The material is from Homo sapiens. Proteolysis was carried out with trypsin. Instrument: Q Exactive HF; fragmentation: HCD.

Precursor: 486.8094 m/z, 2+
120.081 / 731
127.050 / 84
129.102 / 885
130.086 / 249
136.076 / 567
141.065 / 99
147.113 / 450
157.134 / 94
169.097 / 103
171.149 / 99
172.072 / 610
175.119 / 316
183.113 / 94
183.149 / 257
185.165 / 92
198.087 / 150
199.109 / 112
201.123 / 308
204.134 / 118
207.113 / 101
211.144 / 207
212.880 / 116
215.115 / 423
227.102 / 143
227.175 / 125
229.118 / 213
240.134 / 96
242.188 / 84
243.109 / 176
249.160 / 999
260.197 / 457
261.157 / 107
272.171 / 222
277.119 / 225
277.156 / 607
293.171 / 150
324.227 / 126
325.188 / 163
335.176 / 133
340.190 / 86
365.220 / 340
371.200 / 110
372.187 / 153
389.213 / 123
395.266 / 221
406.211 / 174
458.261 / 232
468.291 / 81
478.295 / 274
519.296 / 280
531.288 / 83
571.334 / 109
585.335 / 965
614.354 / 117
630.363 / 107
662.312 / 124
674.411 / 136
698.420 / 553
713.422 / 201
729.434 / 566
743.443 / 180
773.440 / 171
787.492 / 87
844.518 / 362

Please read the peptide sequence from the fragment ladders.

Precursor (2+) at m/z 486.8094: neutral mass 971.604 Da.

The y series goes from the C-terminus, and its starting value is water plus a proton (19.018):
y1 147.113: +128.095 = K
y2 260.197: +113.084 = L/I
y? 674.411: +414.214 = residues left unassigned
y? 787.492: +113.081 = L/I
y? 844.518: +57.026 = G
MH+ - last y ion: 128.09 = K

The b ions, taken from the N-terminus, build up from a proton (1.007):
b? 614.354: +613.347 = residues left unassigned
b? 713.422: +99.068 = V
Gap between the last b ion and the whole peptide (MH+, less water): 241.18 = possibly K + L/I (order not shown)

From b 614.354, y 674.411 and the neutral mass: 315.15 = residues left unassigned

Together the steps give KGL{315.15}VLK, with each open stretch written as its mass. I and L are not distinguished.

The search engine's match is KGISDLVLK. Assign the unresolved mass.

SDL accounts for the 315.15 gap (calc. 315.143).
Its calculated mass is 971.602 Da, and the precursor gives 971.604.

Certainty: almost certain
Peak labels:
y1-H2O 129.102
y1-NH3 130.086
y1 147.113
b2-NH3 169.097
y2-H2O 242.188
y2 260.197
precursor-NH3++ 478.295
b6 614.354
y6 674.411
b7 713.422
y7 787.492
y8 844.518